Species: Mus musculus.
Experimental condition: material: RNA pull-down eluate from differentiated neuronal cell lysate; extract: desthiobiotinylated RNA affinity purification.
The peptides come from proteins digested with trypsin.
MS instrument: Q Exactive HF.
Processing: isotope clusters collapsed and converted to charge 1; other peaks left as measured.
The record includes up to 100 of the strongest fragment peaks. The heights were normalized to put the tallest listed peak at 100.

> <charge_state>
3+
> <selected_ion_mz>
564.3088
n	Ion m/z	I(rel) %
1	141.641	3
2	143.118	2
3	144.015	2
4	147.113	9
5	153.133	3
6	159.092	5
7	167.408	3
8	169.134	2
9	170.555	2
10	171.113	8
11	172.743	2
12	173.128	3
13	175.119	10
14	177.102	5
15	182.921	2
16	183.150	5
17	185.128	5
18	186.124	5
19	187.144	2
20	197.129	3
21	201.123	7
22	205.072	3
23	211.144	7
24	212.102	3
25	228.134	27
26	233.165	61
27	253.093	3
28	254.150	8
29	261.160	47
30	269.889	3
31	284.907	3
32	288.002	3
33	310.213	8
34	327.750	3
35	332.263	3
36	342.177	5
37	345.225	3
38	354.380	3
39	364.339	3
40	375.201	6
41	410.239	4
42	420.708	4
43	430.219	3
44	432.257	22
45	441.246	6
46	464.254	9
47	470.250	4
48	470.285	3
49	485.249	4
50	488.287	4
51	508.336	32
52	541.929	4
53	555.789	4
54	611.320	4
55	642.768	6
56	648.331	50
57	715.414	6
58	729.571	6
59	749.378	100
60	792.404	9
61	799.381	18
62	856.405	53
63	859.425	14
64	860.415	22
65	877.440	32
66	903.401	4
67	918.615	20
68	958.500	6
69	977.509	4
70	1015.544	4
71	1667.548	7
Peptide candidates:
1. LFIGGLNVQTSESGLR 0.99
Monoisotopic mass: 1689.9050 Da; Precursor error: -0.2 ppm; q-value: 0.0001; Protein: Heterogeneous nuclear ribonucleoprotein A0 (Hnrnpa0, Q9CX86); Residues: 9-24; Precursor neutral mass: 1689.905 Da
Explained peaks: [(175.119, "y1"), (345.225, "y3"), (432.257, "y4"), (648.331, "y6"), (749.378, "y7"), (877.440, "y8"), (261.160, "b2"), (488.287, "b5"), (715.414, "b7"), (859.425, "y8-H2O"), (860.415, "y8-NH3"), (430.219, "y8-H2O++"), (958.500, "y9-H2O"), (233.165, "a2"), (143.118, "internal IG-CO"), (171.113, "internal IG"), (228.134, "internal LN"), (342.177, "internal NVQ"), (375.201, "internal FIGG")]